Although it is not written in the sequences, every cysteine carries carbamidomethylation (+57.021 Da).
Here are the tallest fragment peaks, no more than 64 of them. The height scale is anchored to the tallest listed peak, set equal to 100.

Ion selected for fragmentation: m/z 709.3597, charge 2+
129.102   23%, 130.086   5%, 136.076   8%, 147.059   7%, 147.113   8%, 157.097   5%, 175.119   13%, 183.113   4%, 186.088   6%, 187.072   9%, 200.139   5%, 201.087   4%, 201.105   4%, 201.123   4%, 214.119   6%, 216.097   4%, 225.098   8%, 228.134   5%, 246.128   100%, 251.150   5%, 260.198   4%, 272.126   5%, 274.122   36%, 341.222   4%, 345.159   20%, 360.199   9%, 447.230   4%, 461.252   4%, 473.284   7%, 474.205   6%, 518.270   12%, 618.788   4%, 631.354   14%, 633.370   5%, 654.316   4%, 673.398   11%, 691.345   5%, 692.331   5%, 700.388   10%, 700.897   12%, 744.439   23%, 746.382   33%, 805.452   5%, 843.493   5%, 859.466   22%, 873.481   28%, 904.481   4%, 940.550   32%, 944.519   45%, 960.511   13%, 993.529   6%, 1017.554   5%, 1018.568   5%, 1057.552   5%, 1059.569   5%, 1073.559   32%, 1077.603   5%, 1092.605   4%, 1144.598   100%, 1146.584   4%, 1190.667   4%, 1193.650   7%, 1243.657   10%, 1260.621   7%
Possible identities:
* [Carbamyl]-MVAEAEATVLGQR (leaning)
Measured neutral mass: 1416.705 Da
Interpreted peaks: 175.119 is y1, 360.199 is y3, 473.284 is y4, 673.398 is y6, 744.439 is y7, 873.481 is y8, 944.519 is y9, 1073.559 is y10, 1144.598 is y11, 1243.657 is y12, 274.122 is b2, 345.159 is b3, 474.205 is b4, 147.059 is a1, 246.128 is a2, 183.113 is internal TV-H2O, 186.088 is internal GQ, 201.087 is internal AE, 201.123 is internal TV, 272.126 is internal AEA

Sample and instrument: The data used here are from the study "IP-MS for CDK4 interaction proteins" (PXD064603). In terms of species, the sample is from Homo sapiens. Sample details: strain: HEK-293T; material: cells; genotype: Flag-CDK4 overexpression; treatment: anti-Flag immunoprecipitation; time: 48 h after transfection; extract: Flag M2-agarose pull-down, SDS-PAGE. Peptides were produced with trypsin as the protease. Fragmentation by HCD; spectra measured on Orbitrap Fusion Lumos.